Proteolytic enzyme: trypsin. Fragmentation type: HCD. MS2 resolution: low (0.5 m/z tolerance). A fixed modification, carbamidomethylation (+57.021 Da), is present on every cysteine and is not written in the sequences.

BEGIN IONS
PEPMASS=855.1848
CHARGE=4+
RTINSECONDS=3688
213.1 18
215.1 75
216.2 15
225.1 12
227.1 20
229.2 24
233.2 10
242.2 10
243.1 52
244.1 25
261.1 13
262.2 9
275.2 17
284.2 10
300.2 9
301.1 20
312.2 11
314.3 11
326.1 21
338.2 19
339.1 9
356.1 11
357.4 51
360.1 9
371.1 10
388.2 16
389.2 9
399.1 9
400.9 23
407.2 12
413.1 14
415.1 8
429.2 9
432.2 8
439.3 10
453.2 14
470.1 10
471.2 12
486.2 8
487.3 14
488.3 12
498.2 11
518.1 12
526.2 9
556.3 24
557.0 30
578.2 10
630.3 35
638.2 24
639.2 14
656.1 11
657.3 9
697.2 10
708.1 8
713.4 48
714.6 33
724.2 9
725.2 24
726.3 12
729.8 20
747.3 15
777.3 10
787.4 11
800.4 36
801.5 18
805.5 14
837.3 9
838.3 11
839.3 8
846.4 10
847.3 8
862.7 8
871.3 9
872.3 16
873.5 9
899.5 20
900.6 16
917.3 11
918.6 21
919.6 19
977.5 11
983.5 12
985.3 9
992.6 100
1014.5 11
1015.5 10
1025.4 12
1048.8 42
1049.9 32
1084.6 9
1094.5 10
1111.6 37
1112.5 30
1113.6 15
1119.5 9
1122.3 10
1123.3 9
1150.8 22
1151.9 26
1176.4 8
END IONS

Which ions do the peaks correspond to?
y(2) = 275.2, y(3) = 388.2, y(4) = 487.3, y(6) = 713.4, y(6)^2+ = 357.4, y(7) = 800.4, y(8) = 899.5, y(9) = 1014.5, y(10) = 1111.6, y(11)^2+ = 630.3, y(13)^2+ = 708.1, y(17)^2+ = 918.6, y(19)^2+ = 1048.8, y(20)^2+ = 1122.3, y(21)^2+ = 1150.8, b(2) = 243.1, b(3) = 356.1, b(4) = 471.2, b(6) = 656.1, b(7) = 787.4, b(3)-18 = 338.2, b(4)-18 = 453.2, a(2) = 215.1, y(7) isotope = 801.5, y(10) isotope = 1112.5

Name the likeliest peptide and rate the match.
EILDQGMESDGFIFNLGHGVFPDVSPEVLKK
Estimated confidence: very high